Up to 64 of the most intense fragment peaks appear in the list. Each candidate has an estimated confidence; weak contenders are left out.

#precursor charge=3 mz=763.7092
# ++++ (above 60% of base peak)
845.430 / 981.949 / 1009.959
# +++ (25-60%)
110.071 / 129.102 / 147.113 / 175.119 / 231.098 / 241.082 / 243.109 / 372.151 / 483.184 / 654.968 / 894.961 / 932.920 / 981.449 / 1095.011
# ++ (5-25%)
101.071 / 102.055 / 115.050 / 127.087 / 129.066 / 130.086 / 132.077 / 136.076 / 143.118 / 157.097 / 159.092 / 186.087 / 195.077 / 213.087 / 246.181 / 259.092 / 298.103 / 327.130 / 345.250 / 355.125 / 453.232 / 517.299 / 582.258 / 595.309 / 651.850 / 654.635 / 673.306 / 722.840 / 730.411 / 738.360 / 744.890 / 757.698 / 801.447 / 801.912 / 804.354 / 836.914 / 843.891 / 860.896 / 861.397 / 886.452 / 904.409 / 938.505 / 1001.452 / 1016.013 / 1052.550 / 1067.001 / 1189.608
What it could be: {"EEGGQVSNWLHNHANVGDVVK": "very strong"}
Theoretical neutral mass: 2288.0934 Da; Mass error: +5.4 ppm; Backbone bonds with an ion: 15 of 20; Observed mass: 2288.106 Da
Identified fragments:
101.07 imm(Q)
102.06 a(1)
110.07 imm(H)
115.05 internal-GG
129.10 y(1)-H2O
130.09 y(1)-NH3
147.11 y(1)
157.10 internal-VG
159.09 imm(W)
186.09 internal-GQ
231.10 a(2)
241.08 b(2)-H2O
243.11 internal-GGQ
246.18 y(2)
259.09 b(2)
298.10 b(3)-H2O
345.25 y(3)
355.13 b(4)-H2O
372.15 internal-EGGQ
483.18 b(5)-H2O
517.30 y(5)
582.26 b(6)-H2O
595.31 y(11)++
651.85 y(12)++
730.41 y(7)
744.89 y(13)++
757.70 p-H2O+++
801.45 y(8)
801.91 y(14)++
836.91 y(15)-NH3++
845.43 y(15)++
886.45 y(16)-NH3++
894.96 y(16)++
938.51 y(9)
1016.01 y(19)++
1052.55 y(10)
1189.61 y(11)

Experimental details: Digested with trypsin. The fragments were produced by HCD.